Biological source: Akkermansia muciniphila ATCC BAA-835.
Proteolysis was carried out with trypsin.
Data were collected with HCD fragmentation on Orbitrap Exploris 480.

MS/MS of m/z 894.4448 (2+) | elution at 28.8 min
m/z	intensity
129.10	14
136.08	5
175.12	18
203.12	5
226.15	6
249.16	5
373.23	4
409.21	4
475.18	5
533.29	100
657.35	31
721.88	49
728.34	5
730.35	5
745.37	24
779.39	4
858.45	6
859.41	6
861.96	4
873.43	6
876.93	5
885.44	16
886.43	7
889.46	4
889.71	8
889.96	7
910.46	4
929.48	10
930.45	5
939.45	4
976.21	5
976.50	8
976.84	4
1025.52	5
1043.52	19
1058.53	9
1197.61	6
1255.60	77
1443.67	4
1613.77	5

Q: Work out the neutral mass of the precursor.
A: In daltons, 1786.875, from (m/z − 1.00728) × 2.

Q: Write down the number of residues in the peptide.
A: It has 16 residues.

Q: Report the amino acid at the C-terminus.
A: R (arginine).

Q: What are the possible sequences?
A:
  MVDEVREALPDGMGIR: 99%

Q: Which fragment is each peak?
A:
175.12 y1
203.12 a2
475.18 b4
533.29 y5
657.35 y12(2+)
721.88 y13(2+)
728.34 y7-NH3
730.35 b6
745.37 y7
779.39 y14(2+)
858.45 y8
885.44 prec-H2O(2+)
929.48 y9
1025.52 b9-H2O
1043.52 b9
1058.53 y10
1197.61 y11-NH3
1255.60 b11
1443.67 b13
1613.77 b15

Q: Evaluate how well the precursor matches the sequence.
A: A theoretical m/z of 894.4426 puts the error at +2.5 ppm.